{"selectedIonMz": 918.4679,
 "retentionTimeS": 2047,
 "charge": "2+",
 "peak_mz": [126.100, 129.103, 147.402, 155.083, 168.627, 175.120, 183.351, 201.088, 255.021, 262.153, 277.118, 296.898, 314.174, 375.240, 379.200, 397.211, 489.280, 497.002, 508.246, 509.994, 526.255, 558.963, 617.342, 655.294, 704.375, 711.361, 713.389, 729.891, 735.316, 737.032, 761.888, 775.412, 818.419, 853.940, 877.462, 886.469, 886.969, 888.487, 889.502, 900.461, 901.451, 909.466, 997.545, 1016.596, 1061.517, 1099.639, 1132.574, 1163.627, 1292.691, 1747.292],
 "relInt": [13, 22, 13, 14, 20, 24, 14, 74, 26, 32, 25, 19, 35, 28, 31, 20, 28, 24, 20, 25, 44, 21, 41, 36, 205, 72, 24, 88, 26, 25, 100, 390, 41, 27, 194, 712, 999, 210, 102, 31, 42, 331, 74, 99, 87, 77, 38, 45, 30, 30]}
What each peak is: 175.120 = y1, 262.153 = y2, 375.240 = y3, 489.280 = y4, 617.342 = y5, 704.375 = y6, 775.412 = y7, 888.487 = y8, 1016.596 = y9, 1163.627 = y10, 1292.691 = y11, 711.361 = y12(2+), 761.888 = y13(2+), 818.419 = y14(2+), 853.940 = y15(2+), 201.088 = b2, 314.174 = b3, 1061.517 = b9, 1132.574 = b10, 729.891 = y13-64(2+), 397.211 = b4-18, 526.255 = b5-18, 655.294 = b6-18, 886.469 = prec-64(2+), 909.466 = prec-18(2+), 886.969 = prec-64(2+)+i
Peptide: EALTEEM[Oxidation]KLASQNISR
Match probability: 99%
Modifications: oxidation on M7; Molecular formula: C75H130N22O29S; Precursor mass error: +6.4 ppm; Share of listed intensity explained: 81%; Backbone bonds with an ion: 15 of 15; Source protein: Protein phosphatase 1 regulatory subunit 21 (PPP1R21, Q6ZMI0); Position in protein: 711-726; Organism: Homo sapiens; Stretches of unproven order: none

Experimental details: The sample was obtained from Homo sapiens. The protease used was trypsin. The spectra were recorded with HCD fragmentation.